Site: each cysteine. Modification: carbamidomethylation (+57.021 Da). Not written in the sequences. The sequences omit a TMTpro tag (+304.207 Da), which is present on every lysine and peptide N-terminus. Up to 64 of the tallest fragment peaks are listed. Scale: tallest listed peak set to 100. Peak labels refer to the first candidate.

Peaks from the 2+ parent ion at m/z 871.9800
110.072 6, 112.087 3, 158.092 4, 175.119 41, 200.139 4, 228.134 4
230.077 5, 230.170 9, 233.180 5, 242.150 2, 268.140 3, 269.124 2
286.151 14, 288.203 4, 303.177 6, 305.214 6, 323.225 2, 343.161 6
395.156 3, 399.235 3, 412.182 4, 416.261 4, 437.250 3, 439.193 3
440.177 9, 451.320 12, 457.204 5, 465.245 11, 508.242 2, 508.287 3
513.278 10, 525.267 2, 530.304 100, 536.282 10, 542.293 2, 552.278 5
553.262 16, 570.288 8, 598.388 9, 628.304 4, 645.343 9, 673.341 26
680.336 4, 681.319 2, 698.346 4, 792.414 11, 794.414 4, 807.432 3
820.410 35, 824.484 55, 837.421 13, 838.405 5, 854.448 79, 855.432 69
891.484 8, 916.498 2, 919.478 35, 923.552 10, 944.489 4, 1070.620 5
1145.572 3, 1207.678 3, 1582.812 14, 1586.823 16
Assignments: y1 +K 451.32 | y2 +F 598.39 | y4 +PE 824.48 | y5 +V 923.55 | y6 +F 1070.62 | y7 +H 1207.68 | b1 +C 465.25 | b2 +A 536.28 | b3 +H 673.34 | b4 +F 820.41 | b5 +V 919.48 | b7 +PE 1145.57 | a1 437.25 | a2 508.29 | a3 645.34 | a4 792.41 | a5 891.48 | imm. H 110.07 | tag ion 305.21
Proposed sequence: CAHFVPEFK
Assignment confidence: almost certain, 99%
Modifications: only the fixed ones; Molecular formula: C69[13C]14H125N15[15N]4O19S; Calculated mass: 1741.9471 Da; Mass error: -0.9 ppm; Intensity explained: 34%; From protein: Leukocyte elastase inhibitor (LOC103051813, A0A9F5IG69); Residues: 345-353; Species: Python bivittatus; Measured neutral mass: 1741.945 Da; Order not shown by the fragments: P6-E7

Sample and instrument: The sample is from Python bivittatus. Sample conditions: material: heart ventricle tissue; mixed: pooled feeding timepoints (TMT multiplex). The peptides result from digestion with trypsin. Instrument | Q Exactive HF-X. Multiply charged fragments may be listed at their singly charged m/z, since the data were charge-deconvoluted.